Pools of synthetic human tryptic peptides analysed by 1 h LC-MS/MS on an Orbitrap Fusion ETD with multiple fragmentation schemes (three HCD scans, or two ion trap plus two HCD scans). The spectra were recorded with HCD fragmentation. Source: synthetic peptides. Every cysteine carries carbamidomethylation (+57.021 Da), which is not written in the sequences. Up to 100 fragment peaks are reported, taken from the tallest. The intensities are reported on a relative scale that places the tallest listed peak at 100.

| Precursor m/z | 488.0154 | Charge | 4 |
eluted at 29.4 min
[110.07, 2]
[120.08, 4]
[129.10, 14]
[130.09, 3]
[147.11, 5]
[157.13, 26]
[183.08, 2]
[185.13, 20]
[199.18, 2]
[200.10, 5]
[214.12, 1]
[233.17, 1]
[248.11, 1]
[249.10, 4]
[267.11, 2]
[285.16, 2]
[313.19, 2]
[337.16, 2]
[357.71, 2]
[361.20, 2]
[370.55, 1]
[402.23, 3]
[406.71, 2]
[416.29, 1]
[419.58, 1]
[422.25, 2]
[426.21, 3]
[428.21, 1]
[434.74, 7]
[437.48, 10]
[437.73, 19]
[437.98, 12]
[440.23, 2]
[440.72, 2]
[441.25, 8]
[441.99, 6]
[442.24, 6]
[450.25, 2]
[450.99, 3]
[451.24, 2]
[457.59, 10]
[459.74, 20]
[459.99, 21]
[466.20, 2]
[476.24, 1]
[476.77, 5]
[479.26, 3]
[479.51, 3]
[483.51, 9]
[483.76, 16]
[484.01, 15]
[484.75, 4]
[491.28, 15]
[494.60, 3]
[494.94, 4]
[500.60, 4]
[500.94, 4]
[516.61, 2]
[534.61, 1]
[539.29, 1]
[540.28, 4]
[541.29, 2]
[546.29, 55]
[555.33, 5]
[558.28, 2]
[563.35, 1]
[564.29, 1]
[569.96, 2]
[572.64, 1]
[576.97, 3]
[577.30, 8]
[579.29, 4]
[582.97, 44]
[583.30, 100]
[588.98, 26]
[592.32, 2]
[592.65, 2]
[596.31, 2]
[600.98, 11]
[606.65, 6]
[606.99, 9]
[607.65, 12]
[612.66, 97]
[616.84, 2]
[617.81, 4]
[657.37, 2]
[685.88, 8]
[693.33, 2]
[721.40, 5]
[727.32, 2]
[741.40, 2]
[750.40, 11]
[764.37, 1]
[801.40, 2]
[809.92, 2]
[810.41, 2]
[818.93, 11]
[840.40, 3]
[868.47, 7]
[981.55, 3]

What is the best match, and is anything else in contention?
LAQHEGGFKLFYRPASK (high)

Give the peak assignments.
y1+ 147.11
y4+ 402.23
y6+ 721.40
y6++ 361.20
y7+ 868.47
y7++ 434.74
y8+ 981.55
y8++ 491.28
y9++ 555.33
y9+++ 370.55
y10+++ 419.58
y11++ 657.37
y12++ 685.88
y12+++ 457.59
y13++ 750.40
y13+++ 500.60
y14++ 818.93
y14+++ 546.29
y15+++ 588.98
y15++++ 441.99
y16+++ 612.66
y16++++ 459.74
b2+ 185.13
b3+ 313.19
b4+ 450.25
b5+ 579.29
b7+ 693.33
b8+ 840.40
b9++ 484.75
b10++ 541.29
b13+++ 516.61
b15+++ 572.64
y1-H2O+ 129.10
y1-NH3+ 130.09
y13-H2O++ 741.40
y14-H2O++ 809.92
y14-NH3++ 810.41
a2+ 157.13
a4+ 422.25
prec-H2O++++ 483.51
prec-NH3++++ 483.76
int. AQ 200.10
int. HE-H2O 249.10
int. HE 267.11
int. AQH 337.16
int. AQHE 466.20
Imm-H 110.07
Imm-F 120.08
y15++++ M+1 442.24
y16++++ M+1 459.99
prec-NH3++++ M+1 484.01
y13+++ M+1 500.94